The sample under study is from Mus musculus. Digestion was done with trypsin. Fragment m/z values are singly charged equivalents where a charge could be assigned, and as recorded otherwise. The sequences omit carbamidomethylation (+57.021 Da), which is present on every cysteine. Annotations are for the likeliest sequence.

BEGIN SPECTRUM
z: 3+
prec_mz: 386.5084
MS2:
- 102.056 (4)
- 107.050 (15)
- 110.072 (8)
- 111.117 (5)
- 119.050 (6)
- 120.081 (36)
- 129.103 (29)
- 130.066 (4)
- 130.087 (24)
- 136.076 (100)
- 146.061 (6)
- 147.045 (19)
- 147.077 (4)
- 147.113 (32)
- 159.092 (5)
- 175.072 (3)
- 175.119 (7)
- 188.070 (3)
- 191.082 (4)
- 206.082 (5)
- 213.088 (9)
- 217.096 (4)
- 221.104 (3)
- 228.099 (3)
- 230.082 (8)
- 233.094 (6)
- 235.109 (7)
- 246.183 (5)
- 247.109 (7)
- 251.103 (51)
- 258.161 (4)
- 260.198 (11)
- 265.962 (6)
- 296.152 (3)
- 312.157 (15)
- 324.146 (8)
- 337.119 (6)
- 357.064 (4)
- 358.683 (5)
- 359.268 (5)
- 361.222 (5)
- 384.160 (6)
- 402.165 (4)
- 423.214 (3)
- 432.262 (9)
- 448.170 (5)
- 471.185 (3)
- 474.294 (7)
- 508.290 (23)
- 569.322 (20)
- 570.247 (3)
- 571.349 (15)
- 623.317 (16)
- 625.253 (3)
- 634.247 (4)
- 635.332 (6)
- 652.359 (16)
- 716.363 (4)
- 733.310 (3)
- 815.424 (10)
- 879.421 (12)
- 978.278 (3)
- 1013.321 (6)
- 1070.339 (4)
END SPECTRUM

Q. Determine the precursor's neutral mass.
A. Multiplying (m/z − 1.00728) by 3 gives a neutral mass of 1156.503 Da.

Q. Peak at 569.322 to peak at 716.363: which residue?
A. It works out to 147.041, which fits methionine (M) with oxidation (residue mass 147.035).

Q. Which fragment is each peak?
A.
- y1, 147.113
- y2, 246.183
- y3, 432.262
- y4, 569.322
- y5, 716.363
- y5^2, 358.683
- y6, 879.421
- y1-18, 129.103
- y1-17, 130.087
- y5-64, 652.359
- y6-64, 815.424
- a2, 251.103
- internal HW-28, 296.152
- internal HW, 324.146
- internal HWV, 423.214
- internal YM(ox)H, 448.170
- internal M(ox)HW, 471.185
- internal YM(ox)HW, 634.247
- H immonium, 110.072
- Y immonium, 136.076
- W immonium, 159.092

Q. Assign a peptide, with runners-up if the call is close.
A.
1) DYYM(ox)HWVK (99%)

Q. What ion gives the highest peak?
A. The ion at m/z 136.076 is Y immonium, corresponding to the immonium ion of tyrosine.

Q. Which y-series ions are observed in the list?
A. y1, y2, y3, y4, y5 and y6.